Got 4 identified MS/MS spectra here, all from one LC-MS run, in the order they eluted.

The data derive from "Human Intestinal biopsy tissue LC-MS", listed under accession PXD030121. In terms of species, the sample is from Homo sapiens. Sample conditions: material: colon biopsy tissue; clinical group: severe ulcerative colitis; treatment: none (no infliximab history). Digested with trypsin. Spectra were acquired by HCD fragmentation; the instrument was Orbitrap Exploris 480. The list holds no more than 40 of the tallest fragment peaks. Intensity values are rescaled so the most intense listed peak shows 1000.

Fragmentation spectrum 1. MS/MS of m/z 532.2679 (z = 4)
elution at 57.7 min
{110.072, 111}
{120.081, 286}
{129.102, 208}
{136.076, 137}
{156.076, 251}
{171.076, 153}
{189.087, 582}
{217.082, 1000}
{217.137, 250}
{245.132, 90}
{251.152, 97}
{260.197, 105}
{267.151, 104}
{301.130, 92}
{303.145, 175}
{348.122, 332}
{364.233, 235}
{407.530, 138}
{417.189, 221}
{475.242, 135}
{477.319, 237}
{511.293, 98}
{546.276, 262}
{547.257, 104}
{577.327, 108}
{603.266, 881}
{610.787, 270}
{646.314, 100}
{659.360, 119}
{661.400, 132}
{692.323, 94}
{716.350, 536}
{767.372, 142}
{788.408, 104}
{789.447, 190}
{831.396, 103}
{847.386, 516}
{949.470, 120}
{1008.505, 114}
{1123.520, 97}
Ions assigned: 475.24 = y(3) | 546.28 = y(4) | 659.36 = y(5) | 788.41 = y(6) | 1008.51 = y(8) | 1123.52 = y(9) | 610.79 = y(10)++ | 407.53 = y(10)+++ | 251.15 = b(2) | 364.23 = b(3) | 477.32 = b(4) | 661.40 = b(6) | 110.07 = H immonium | 136.08 = Y immonium
Proposed sequence: IHLLPSMNPDGYEIAYHR (high)

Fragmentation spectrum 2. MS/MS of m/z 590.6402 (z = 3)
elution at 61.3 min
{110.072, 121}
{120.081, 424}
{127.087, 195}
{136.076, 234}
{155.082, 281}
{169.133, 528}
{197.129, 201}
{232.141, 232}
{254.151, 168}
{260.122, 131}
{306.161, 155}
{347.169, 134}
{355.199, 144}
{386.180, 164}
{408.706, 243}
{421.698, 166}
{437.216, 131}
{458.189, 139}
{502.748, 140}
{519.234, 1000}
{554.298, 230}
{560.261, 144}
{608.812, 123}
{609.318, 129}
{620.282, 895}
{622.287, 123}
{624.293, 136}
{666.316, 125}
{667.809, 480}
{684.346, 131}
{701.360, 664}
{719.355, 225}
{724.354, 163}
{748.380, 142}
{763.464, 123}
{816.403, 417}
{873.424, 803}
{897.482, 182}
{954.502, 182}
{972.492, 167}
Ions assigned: 519.23 = y(4) | 260.12 = y(4)++ | 620.28 = y(5) | 719.36 = y(6) | 816.40 = y(7) | 408.71 = y(7)++ | 873.42 = y(8) | 437.22 = y(8)++ | 972.49 = y(9) | 608.81 = y(11)++ | 155.08 = b(2) | 554.30 = b(6) | 701.36 = b(7) | 897.48 = b(9) | 954.50 = b(10) | 127.09 = a(2) | 169.13 = int(PV-CO) | 197.13 = int(PV) | 254.15 = int(PVG) | 355.20 = int(GPVT) | 120.08 = F immonium | 609.32 = y(11)++ M+1
Proposed sequence: GPSQALFPVGPVTPSC(cam)R (high)

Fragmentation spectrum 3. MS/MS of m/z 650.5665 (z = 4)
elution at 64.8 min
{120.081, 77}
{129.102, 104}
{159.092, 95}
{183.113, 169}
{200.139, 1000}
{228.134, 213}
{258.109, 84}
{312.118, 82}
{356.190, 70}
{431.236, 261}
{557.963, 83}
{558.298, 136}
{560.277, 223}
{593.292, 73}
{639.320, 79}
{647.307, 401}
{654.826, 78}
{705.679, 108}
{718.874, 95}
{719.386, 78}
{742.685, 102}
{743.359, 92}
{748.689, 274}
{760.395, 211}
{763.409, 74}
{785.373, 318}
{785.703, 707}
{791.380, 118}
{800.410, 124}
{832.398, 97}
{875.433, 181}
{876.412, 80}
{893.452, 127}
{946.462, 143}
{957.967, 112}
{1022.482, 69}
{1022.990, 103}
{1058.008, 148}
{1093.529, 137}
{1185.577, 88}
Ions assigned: 431.24 = y(4) | 560.28 = y(5) | 647.31 = y(6) | 760.40 = y(7) | 875.43 = y(8) | 946.46 = y(9) | 1093.53 = y(10) | 654.83 = y(12)++ | 718.87 = y(13)++ | 800.41 = y(14)++ | 893.45 = y(15)++ | 957.97 = y(16)++ | 1022.48 = y(17)++ | 1058.01 = y(18)++ | 705.68 = y(18)+++ | 748.69 = y(19)+++ | 791.38 = y(20)+++ | 228.13 = b(2) | 356.19 = b(3) | 743.36 = y(7)-NH3 | 200.14 = a(2) | 258.11 = int(QE) | 120.08 = F immonium | 159.09 = W immonium | 1022.99 = y(17)++ M+1
Proposed sequence: NLQEAEEWYKSKFADLSEAANR (high)

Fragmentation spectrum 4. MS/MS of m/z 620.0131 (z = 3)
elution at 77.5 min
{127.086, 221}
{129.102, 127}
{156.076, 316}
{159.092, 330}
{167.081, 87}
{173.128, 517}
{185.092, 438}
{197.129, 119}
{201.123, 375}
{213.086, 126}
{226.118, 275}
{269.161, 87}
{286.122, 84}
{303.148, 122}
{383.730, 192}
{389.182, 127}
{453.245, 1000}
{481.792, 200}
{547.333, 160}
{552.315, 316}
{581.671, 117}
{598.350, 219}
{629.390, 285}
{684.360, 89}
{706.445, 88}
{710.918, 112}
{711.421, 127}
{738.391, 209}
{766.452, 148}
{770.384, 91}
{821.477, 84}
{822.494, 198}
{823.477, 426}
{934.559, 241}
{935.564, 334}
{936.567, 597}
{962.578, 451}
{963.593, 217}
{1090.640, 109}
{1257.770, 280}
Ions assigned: 629.39 = y(5) | 766.45 = y(6) | 383.73 = y(6)++ | 962.58 = y(8) | 481.79 = y(8)++ | 1257.77 = y(11) | 710.92 = y(12)++ | 823.48 = y(14)++ | 581.67 = y(15)+++ | 213.09 = b(2) | 185.09 = a(2) | 389.18 = int(PQY) | 711.42 = y(12)++ M+1
Proposed sequence: DPPQYPVVPVHLDRII (fairly high)